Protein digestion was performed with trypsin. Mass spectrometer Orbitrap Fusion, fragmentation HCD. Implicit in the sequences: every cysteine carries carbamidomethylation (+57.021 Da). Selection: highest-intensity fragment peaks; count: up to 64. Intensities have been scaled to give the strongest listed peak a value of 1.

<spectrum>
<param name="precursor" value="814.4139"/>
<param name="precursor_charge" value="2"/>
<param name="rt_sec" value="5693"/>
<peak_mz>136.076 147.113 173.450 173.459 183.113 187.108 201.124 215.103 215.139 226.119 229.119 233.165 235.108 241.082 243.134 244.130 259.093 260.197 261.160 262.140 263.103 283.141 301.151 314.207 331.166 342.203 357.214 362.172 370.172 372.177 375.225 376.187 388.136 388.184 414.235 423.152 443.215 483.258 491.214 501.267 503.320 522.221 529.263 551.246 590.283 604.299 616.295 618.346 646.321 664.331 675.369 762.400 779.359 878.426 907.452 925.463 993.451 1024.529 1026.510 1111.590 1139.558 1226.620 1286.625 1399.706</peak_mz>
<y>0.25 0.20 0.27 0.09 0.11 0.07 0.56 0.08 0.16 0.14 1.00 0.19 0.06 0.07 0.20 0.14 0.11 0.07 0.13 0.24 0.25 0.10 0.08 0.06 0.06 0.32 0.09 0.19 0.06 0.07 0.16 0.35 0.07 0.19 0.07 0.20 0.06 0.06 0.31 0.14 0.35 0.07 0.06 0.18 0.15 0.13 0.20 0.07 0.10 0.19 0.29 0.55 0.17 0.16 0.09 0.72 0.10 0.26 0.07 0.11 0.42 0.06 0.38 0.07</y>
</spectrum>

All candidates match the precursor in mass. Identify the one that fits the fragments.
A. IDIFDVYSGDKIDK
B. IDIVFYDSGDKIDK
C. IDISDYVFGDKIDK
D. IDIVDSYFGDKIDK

The answer is A, IDIFDVYSGDKIDK. A count of matched b and y ions gives 15 for A, 11 for B, 10 for C and 10 for D.

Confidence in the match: 99%
Labelled peaks:
ion	m/z
imm Y	136.08
y1	147.11
int(DV-CO)	187.11
a2	201.12
int(DV)	215.10
b2	229.12
int(IF-CO)	233.17
int(FD-CO)	235.11
y2-H2O	244.13
int(IF)	261.16
y2	262.14
int(FD)	263.10
int(GDK)	301.15
a3	314.21
b3	342.20
y3-H2O	357.21
int(FDV)	362.17
y3	375.23
int(DIF)	376.19
int(SGDK)	388.18
int(GDKI)	414.24
int(YSGD)	423.15
int(DIFD)	491.21
y4	503.32
b5	604.30
y5	618.35
y6	675.37
y7	762.40
y8-H2O	907.45
y8	925.46
y9	1024.53
y10	1139.56
y11	1286.63
y12	1399.71